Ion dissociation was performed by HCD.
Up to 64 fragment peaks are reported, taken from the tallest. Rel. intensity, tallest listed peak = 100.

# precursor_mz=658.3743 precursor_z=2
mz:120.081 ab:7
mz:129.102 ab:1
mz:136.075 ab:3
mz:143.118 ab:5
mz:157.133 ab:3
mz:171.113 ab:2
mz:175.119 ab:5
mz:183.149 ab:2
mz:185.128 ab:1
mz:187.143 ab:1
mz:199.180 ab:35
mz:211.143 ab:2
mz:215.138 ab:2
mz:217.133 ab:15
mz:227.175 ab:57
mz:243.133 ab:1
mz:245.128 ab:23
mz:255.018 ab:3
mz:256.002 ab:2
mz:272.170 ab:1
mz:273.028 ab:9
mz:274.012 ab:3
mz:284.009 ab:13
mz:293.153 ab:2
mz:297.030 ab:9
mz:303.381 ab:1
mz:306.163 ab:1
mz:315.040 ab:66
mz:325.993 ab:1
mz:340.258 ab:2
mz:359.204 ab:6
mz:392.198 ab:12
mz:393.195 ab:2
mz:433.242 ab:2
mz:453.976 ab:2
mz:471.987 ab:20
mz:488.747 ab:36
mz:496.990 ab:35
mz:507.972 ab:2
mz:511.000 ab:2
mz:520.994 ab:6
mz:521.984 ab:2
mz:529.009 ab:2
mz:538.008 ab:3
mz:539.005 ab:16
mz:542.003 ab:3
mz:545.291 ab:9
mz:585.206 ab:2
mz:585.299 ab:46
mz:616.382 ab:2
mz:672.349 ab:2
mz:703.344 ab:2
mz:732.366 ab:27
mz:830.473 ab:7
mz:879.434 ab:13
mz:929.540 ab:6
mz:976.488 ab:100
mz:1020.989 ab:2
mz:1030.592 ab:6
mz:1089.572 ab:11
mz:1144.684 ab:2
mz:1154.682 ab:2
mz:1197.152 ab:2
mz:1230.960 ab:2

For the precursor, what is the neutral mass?
A neutral mass of 1314.734 Da follows from (m/z − 1.00728) × 2.

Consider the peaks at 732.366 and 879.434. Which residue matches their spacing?
With a residue mass of 147.068, phenylalanine (F) matches the gap of 147.068.

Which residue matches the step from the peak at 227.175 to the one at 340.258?
Measured gap 113.083 versus residue mass 113.084: a match to leucine or isoleucine (L/I).

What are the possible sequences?
* LLLPFFPESPR (prob. 99%)

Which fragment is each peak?
- y1, 175.119
- y2, 272.170
- y3, 359.204
- y5, 585.299
- y5^2+, 293.153
- y6, 732.366
- y7, 879.434
- y8, 976.488
- y8^2+, 488.747
- y9, 1089.572
- y9^2+, 545.291
- b2, 227.175
- b3, 340.258
- a2, 199.180
- int. LP-CO, 183.149
- int. LP, 211.143
- int. PF-CO, 217.133
- int. PF, 245.128
- int. PFF, 392.198
- Imm-F, 120.081